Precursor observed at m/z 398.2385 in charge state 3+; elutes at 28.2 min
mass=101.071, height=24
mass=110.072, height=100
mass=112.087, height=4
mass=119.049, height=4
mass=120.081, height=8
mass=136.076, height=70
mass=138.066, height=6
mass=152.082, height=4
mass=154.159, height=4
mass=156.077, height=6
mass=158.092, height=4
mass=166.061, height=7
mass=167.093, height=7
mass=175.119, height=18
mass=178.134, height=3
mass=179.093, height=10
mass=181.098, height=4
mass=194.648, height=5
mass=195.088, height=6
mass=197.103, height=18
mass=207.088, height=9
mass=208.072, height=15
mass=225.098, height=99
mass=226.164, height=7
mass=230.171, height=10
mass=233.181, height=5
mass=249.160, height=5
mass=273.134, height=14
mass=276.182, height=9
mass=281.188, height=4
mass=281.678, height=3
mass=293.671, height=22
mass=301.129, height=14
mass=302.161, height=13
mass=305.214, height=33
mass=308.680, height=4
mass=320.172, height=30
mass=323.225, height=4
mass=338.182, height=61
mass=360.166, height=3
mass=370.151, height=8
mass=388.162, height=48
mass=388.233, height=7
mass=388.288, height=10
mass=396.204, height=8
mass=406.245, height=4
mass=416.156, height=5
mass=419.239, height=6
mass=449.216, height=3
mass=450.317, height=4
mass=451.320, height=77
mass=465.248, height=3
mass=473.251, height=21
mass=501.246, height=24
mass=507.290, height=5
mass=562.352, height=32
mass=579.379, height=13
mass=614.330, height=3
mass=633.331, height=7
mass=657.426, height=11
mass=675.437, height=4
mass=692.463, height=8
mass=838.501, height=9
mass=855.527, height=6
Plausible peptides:
* LSHYLQK(+304.21)	90%
Modified residues: a TMTpro tag on K7; Molecular formula: C49[13C]7H90N12[15N]2O14; Theoretical neutral mass: 1191.6936 Da; Mass error: +0.0 ppm; Explained intensity: 73%; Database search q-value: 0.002; Neutral mass: 1191.694 Da; Order taken from the database: L1-H3
Assigned peaks:
mass=101.071, height=24 <Imm-Q>
mass=110.072, height=100 <Imm-H>
mass=112.087, height=4 <none>
mass=119.049, height=4 <none>
mass=120.081, height=8 <none>
mass=136.076, height=70 <Imm-Y>
mass=138.066, height=6 <none>
mass=152.082, height=4 <none>
mass=154.159, height=4 <none>
mass=156.077, height=6 <none>
mass=158.092, height=4 <none>
mass=166.061, height=7 <none>
mass=167.093, height=7 <none>
mass=175.119, height=18 <none>
mass=178.134, height=3 <none>
mass=179.093, height=10 <none>
mass=181.098, height=4 <none>
mass=194.648, height=5 <none>
mass=195.088, height=6 <none>
mass=197.103, height=18 <internal-SH-CO>
mass=207.088, height=9 <internal-SH-H2O>
mass=208.072, height=15 <none>
mass=225.098, height=99 <internal-SH>
mass=226.164, height=7 <y1^2>
mass=230.171, height=10 <none>
mass=233.181, height=5 <none>
mass=249.160, height=5 <none>
mass=273.134, height=14 <internal-HY-CO>
mass=276.182, height=9 <none>
mass=281.188, height=4 <none>
mass=281.678, height=3 <y2-NH3^2>
mass=293.671, height=22 <none>
mass=301.129, height=14 <internal-HY>
mass=302.161, height=13 <none>
mass=305.214, height=33 <whole tag>
mass=308.680, height=4 <none>
mass=320.172, height=30 <b3-H2O>
mass=323.225, height=4 <none>
mass=338.182, height=61 <b3>
mass=360.166, height=3 <none>
mass=370.151, height=8 <internal-SHY-H2O>
mass=388.162, height=48 <internal-SHY>
mass=388.233, height=7 <none>
mass=388.288, height=10 <none>
mass=396.204, height=8 <none>
mass=406.245, height=4 <none>
mass=416.156, height=5 <none>
mass=419.239, height=6 <none>
mass=449.216, height=3 <none>
mass=450.317, height=4 <none>
mass=451.320, height=77 <y1>
mass=465.248, height=3 <none>
mass=473.251, height=21 <a4>
mass=501.246, height=24 <b4>
mass=507.290, height=5 <none>
mass=562.352, height=32 <y2-NH3>
mass=579.379, height=13 <y2>
mass=614.330, height=3 <b5>
mass=633.331, height=7 <none>
mass=657.426, height=11 <none>
mass=675.437, height=4 <y3-NH3>
mass=692.463, height=8 <y3>
mass=838.501, height=9 <y4-NH3>
mass=855.527, height=6 <y4>

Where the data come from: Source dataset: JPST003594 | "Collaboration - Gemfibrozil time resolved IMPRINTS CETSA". Sample: Homo sapiens. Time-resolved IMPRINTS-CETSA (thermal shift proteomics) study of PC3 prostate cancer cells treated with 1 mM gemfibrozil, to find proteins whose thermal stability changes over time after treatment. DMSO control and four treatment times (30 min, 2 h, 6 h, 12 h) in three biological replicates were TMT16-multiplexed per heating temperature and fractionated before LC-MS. Sample details: strain: PC3; fraction: 12. Digestion was done with trypsin. Instrument: Q Exactive; fragmentation: HCD.